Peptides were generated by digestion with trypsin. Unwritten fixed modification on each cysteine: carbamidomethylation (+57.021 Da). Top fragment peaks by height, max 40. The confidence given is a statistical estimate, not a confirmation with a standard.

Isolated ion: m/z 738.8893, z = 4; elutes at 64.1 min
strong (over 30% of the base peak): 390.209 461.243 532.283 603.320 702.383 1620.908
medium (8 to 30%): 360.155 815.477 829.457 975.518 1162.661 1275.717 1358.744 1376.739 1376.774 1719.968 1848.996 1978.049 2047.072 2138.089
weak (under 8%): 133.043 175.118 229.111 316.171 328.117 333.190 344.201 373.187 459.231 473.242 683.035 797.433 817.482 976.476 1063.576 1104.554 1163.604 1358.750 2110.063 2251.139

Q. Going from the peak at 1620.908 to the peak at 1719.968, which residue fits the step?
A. Spacing 99.060 -> valine (V), residue mass 99.068.

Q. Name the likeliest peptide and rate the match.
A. DIMVTIRPHVLTPFVEECLVAAAGGTR, probability 0.99

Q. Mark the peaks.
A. 133.04 imm(C(cam)) | 175.12 y1 | 333.19 y3 | 344.20 int(IMV) | 360.16 b3 | 373.19 y4-NH3 | 390.21 y4 | 459.23 b4 | 461.24 y5 | 473.24 int(PFVE) | 532.28 y6 | 603.32 y7 | 702.38 y8 | 815.48 y9 | 829.46 b7 | 975.52 y10 | 1063.58 b9 | 1104.55 y11 | 1162.66 b10 | 1275.72 b11 | 1358.75 b12-H2O | 1376.77 b12 | 1620.91 b14 | 1719.97 b15 | 1849.00 b16 | 1978.05 b17 | 2138.09 b18 | 2251.14 b19

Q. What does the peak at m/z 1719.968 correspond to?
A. For m/z 1719.968, the assignment is b15: the first 15 residues (DIMVTIRPHVLTPFV), charge 1+.